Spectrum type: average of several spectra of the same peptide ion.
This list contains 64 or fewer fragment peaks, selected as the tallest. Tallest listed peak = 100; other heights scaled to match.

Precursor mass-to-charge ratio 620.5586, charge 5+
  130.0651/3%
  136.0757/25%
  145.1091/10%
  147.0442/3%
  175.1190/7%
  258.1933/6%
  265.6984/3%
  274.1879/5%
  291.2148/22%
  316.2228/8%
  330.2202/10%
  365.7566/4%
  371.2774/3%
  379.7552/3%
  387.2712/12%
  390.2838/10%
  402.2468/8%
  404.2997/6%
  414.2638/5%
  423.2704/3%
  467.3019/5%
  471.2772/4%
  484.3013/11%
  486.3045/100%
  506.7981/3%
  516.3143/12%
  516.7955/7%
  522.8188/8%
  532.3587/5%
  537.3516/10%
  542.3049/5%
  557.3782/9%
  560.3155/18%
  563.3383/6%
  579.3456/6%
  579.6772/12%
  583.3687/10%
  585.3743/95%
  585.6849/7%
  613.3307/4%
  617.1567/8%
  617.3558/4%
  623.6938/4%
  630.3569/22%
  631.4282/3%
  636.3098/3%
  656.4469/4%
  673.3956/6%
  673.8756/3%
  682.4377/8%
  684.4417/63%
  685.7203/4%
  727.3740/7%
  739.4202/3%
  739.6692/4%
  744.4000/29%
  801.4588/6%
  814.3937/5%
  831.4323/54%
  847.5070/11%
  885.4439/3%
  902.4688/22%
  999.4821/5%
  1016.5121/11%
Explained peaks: 291.21: y_1 | 145.11: tag ion | 330.22: b_3++ | 522.82: b_7++ | 617.16: precursor-NH3^5 | 563.34: y_7++ | 258.19: b_1 | 274.19: y_1-NH3 | 414.26: b_5-H2O++ | 685.72: y_13+++ | 623.69: y_12+++ | 471.28: y_5++ | 617.36: precursor-NH3^5 iso1 | 506.80: y_6++ | 265.70: b_2++ | 379.76: b_4++ | 423.27: b_5++
Interpretation: [iTRAQ4plex]-IK[iTRAQ4plex]EVSAQWDQLK[iTRAQ4plex]DLAAFC[Carbamidomethyl]K[iTRAQ4plex]K[iTRAQ4plex]
Est. probability: 90%
Other contenders: -
Calculated monoisotopic mass: 3097.7567 Da
Share of listed intensity explained: 14%

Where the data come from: The sample comes from Plasmodium falciparum. For these spectra the fragmentation method was HCD.